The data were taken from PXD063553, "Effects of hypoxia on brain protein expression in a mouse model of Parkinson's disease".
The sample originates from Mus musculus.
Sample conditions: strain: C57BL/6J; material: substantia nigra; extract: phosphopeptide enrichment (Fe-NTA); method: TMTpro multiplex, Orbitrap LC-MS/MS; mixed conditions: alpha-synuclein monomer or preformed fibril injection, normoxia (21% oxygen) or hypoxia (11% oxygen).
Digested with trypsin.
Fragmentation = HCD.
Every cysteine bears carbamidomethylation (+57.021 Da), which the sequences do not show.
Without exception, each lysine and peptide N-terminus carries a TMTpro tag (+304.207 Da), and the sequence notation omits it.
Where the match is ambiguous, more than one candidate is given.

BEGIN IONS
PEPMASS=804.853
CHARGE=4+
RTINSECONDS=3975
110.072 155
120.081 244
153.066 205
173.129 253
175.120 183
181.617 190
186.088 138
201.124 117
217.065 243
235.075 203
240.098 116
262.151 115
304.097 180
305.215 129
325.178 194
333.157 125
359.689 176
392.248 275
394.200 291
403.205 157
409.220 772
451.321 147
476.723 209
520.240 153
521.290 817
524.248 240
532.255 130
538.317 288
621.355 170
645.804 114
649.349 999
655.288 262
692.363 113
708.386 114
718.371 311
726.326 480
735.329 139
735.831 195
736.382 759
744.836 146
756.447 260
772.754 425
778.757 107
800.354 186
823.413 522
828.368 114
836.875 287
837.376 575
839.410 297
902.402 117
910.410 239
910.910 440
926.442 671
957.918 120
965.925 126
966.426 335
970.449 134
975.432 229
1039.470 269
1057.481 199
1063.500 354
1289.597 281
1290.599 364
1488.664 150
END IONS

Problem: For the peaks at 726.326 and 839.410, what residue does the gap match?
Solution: Observed difference: 113.084. Matching residue: leucine or isoleucine (L/I). Residue mass: 113.084.

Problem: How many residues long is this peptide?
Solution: Residue count: 25.

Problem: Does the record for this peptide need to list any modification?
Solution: Modified: yes (oxidation on M6 and phosphorylation on S14).

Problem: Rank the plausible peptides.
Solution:
1. SEQSSM(+15.99)SIEFGQES(+79.97)PEHSLAMDFSR | 99%

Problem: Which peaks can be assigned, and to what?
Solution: y1 175.120, y2 262.151, y3 409.220, y4 524.248, y5 655.288, y6 726.326, y7 839.410, y8 926.442, y9 1063.500, y9 2+ 532.255, y11 1289.597, b1 392.248, b2 521.290, b3 649.349, b4 736.382, b5 823.413, b6 970.449, b7 1057.481, y15-H3PO4 2+ 836.875, y16-H3PO4 2+ 910.410, b4-H2O 718.371, b7-H2O 1039.470, a3 621.355, a4 708.386, precursor-H2O 4+ 800.354, internal-SI-CO 173.129, internal-GQ 186.088, internal-SI 201.124, internal-SM(+15.99)-H2O 217.065, internal-SM(+15.99) 235.075, internal-FGQ 333.157, immonium H 110.072, immonium F 120.081, intact tag 305.215, y15-H3PO4 2+ isotope 837.376, y16-H3PO4 2+ isotope 910.910, y11 isotope 1290.599

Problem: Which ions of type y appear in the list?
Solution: y1, y2, y3, y4, y5, y6, y7, y8, y9 and y11.

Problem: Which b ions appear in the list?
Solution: b1, b2, b3, b4, b5, b6 and b7.

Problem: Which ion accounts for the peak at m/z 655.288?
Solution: m/z 655.288 corresponds to y5, i.e. the last 5 residues (MDFSR), charge 1+.

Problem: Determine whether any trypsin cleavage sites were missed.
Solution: No, none.